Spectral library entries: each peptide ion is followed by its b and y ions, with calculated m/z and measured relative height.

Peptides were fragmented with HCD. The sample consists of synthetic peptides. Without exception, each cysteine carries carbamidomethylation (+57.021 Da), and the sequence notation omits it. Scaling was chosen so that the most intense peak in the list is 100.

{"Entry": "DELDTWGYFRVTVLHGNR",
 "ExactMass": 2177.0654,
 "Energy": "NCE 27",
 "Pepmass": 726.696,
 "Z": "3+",
 "ms2": [[175.12, 5, "y1"], [242.12, 2, "y4 2+"], [245.08, 63, "b2"], [346.18, 6, "y3"], [358.16, 9, "b3"], [398.72, 2, "y7 2+"], [473.19, 9, "b4"], [483.24, 9, "y4"], [526.31, 3, "y9 2+"], [574.24, 9, "b5"], [596.33, 5, "y5"], [599.84, 10, "y10 2+"], [681.38, 12, "y11 2+"], [695.39, 6, "y6"], [709.89, 75, "y12 2+"], [760.31, 2, "b6"], [796.44, 2, "y7"], [802.93, 54, "y13 2+"], [853.45, 54, "y14 2+"], [895.51, 2, "y8"], [910.96, 100, "y15 2+"], [967.51, 59, "y16 2+"]]}

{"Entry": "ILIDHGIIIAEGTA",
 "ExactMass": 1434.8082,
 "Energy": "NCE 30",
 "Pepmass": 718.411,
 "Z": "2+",
 "ms2": [[191.10, 27, "y2"], [227.18, 22, "b2"], [248.12, 25, "y3"], [448.20, 10, "y5"], [530.33, 14, "b10 2+"], [592.35, 11, "b5"], [649.37, 27, "b6"], [762.45, 71, "b7"], [875.53, 100, "b8"], [988.62, 70, "b9"], [1059.66, 49, "b10"], [1188.70, 37, "b11"], [1245.72, 21, "b12"]]}

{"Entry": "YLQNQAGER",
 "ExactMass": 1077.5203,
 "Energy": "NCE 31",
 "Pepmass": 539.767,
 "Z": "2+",
 "ms2": [[175.12, 7, "y1"], [277.15, 21, "b2"], [304.16, 2, "y2"], [361.18, 22, "y3"], [401.69, 11, "y7 2+"], [405.21, 7, "b3"], [432.22, 26, "y4"], [458.24, 9, "y8 2+"], [519.26, 3, "b4"], [560.28, 17, "y5"], [647.31, 2, "b5"], [674.32, 68, "y6"], [802.38, 100, "y7"], [915.46, 11, "y8"]]}

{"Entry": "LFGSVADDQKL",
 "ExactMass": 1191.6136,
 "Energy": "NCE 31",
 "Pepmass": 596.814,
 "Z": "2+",
 "ms2": [[132.10, 3, "y1"], [260.20, 16, "y2"], [261.16, 30, "b2"], [318.18, 10, "b3"], [388.26, 13, "y3"], [405.21, 3, "b4"], [503.28, 9, "y4"], [504.28, 4, "b5"], [531.27, 3, "b10 2+"], [618.31, 15, "y5"], [689.35, 42, "y6"], [690.35, 5, "b7"], [788.41, 16, "y7"], [875.45, 12, "y8"], [932.47, 100, "y9"], [1061.53, 2, "b10"], [1079.54, 25, "y10"]]}

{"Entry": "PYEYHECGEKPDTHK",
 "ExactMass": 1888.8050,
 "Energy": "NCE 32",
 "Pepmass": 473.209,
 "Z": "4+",
 "ms2": [[147.11, 39, "y1"], [261.12, 40, "b2"], [284.17, 18, "y2"], [299.15, 50, "y5 2+"], [345.65, 32, "b5 2+"], [363.20, 7, "y6 2+"], [385.22, 50, "y3"], [390.17, 44, "b3"], [410.17, 16, "b6 2+"], [446.53, 8, "y11 3+"], [456.23, 9, "y8 2+"], [464.20, 5, "b11 3+"], [490.18, 12, "b7 2+"], [500.25, 23, "y4"], [500.89, 23, "y12 3+"], [502.54, 4, "b12 3+"], [518.70, 12, "b8 2+"], [536.25, 28, "y9 2+"], [543.90, 21, "y13 3+"], [553.23, 18, "b4"], [581.91, 13, "b14 3+"], [583.22, 15, "b9 2+"], [597.30, 100, "y5"], [598.26, 69, "y14 3+"], [600.77, 22, "y10 2+"], [647.26, 6, "b10 2+"], [669.30, 39, "y11 2+"], [690.29, 15, "b5"], [725.39, 8, "y6"], [750.83, 41, "y12 2+"], [753.30, 3, "b12 2+"], [803.83, 2, "b13 2+"], [815.35, 18, "y13 2+"], [819.33, 7, "b6"], [911.46, 8, "y8"], [979.36, 3, "b7"], [1036.38, 7, "b8"], [1071.49, 6, "y9"], [1165.43, 8, "b9"], [1200.53, 5, "y10"]]}

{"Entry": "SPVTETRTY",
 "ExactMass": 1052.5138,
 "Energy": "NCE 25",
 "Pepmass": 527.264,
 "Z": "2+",
 "ms2": [[182.08, 3, "y1"], [185.09, 28, "b2"], [283.13, 4, "y2"], [284.16, 26, "b3"], [385.21, 10, "b4"], [385.69, 1, "y6 2+"], [386.20, 3, "b7 2+"], [435.22, 7, "y7 2+"], [436.73, 6, "b8 2+"], [439.23, 4, "y3"], [483.75, 52, "y8 2+"], [514.25, 4, "b5"], [540.28, 20, "y4"], [669.32, 32, "y5"], [770.37, 100, "y6"], [869.44, 38, "y7"], [872.45, 2, "b8"], [966.49, 2, "y8"]]}

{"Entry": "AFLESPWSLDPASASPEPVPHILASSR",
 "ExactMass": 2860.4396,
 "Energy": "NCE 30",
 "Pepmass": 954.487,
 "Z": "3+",
 "ms2": [[175.12, 8, "y1"], [219.11, 55, "b2"], [332.20, 25, "b3"], [349.18, 6, "y3"], [420.22, 16, "y4"], [440.75, 29, "y8 2+"], [461.24, 18, "b4"], [533.30, 27, "y5"], [538.81, 24, "y10 2+"], [548.27, 16, "b5"], [646.39, 18, "y6"], [651.86, 20, "y12 2+"], [695.38, 25, "y13 2+"], [774.41, 18, "y15 2+"], [831.40, 6, "b7"], [858.46, 90, "y17 2+"], [880.50, 100, "y8"], [915.97, 20, "y18 2+"], [918.44, 6, "b8"], [972.51, 8, "y19 2+"], [1016.03, 16, "y20 2+"], [1076.62, 57, "y10"], [1109.07, 6, "y21 2+"], [1157.59, 59, "y22 2+"], [1201.11, 22, "y23 2+"], [1205.66, 8, "y11"], [1265.63, 8, "y24 2+"], [1302.72, 82, "y12"], [1389.75, 33, "y13"], [1547.82, 6, "y15"], [1715.91, 16, "y17"]]}

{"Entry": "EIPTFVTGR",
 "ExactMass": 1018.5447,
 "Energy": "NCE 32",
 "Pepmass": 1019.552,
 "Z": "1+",
 "ms2": [[175.12, 67, "y1"], [232.14, 15, "y2"], [333.19, 17, "y3"], [432.26, 10, "y4"], [441.23, 11, "b4"], [579.32, 10, "y5"], [588.30, 15, "b5"], [687.37, 21, "b6"], [777.43, 53, "y7"], [890.51, 100, "y8"]]}

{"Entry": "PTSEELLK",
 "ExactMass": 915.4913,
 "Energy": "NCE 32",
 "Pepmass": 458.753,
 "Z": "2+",
 "ms2": [[147.11, 36, "y1"], [199.11, 22, "b2"], [260.20, 23, "y2"], [286.14, 2, "b3"], [373.28, 13, "y3"], [415.18, 7, "b4"], [502.32, 11, "y4"], [544.22, 18, "b5"], [631.37, 6, "y5"], [657.31, 15, "b6"], [718.40, 71, "y6"], [770.39, 1, "b7"], [819.45, 100, "y7"]]}

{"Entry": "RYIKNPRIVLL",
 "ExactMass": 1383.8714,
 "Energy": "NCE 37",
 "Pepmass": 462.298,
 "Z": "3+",
 "ms2": [[132.10, 41, "y1"], [245.19, 9, "y2"], [320.17, 11, "b2"], [338.20, 2, "b5 2+"], [433.26, 15, "b3"], [464.78, 100, "b7 2+"], [521.32, 54, "b8 2+"], [561.35, 22, "b4"], [570.85, 78, "b9 2+"], [627.40, 20, "b10 2+"], [675.39, 10, "b5"], [710.49, 23, "y6"], [824.54, 6, "y7"]]}

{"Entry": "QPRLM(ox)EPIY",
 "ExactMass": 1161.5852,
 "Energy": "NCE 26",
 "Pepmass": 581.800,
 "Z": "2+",
 "ms2": [[182.08, 100, "y1"], [295.17, 9, "y2"], [382.22, 2, "b3"], [386.19, 16, "b6 2+"], [392.22, 45, "y3"], [434.72, 47, "b7 2+"], [469.24, 16, "y7 2+"], [491.26, 33, "b8 2+"], [495.30, 2, "b4"], [521.26, 5, "y4"], [642.34, 12, "b5"], [771.38, 78, "b6"], [868.43, 5, "b7"], [937.48, 5, "y7"], [981.52, 62, "b8"], [1034.53, 2, "y8"]]}